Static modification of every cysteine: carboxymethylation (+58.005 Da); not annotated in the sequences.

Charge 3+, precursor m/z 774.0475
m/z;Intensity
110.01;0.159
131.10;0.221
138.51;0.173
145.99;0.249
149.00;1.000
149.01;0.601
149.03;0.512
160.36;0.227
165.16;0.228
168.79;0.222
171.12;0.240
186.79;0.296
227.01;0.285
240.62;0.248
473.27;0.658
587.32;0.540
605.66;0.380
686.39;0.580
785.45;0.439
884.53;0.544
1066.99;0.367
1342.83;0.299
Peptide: GHFEAFGTLTDCVVVVNPQTK [90%]
Calculated monoisotopic mass: 2319.1205 Da
Precursor mass error: +0.1 ppm
Explained intensity: 33%
From protein: Heterogeneous nuclear ribonucleoprotein A0 (HNRNPA0, Q13151)
Species: Homo sapiens
Observed mass: 2319.121 Da
Annotated peaks:
y4	473.27
y5	587.32
y6	686.39
y7	785.45
y8	884.53

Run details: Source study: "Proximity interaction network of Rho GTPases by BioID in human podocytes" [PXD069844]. Sample source (organism): Homo sapiens. Conditions of this sample: material: immortalized podocytes, streptavidin pulldown. Proteins were cut into peptides with trypsin. For these measurements the instrument was Orbitrap Fusion.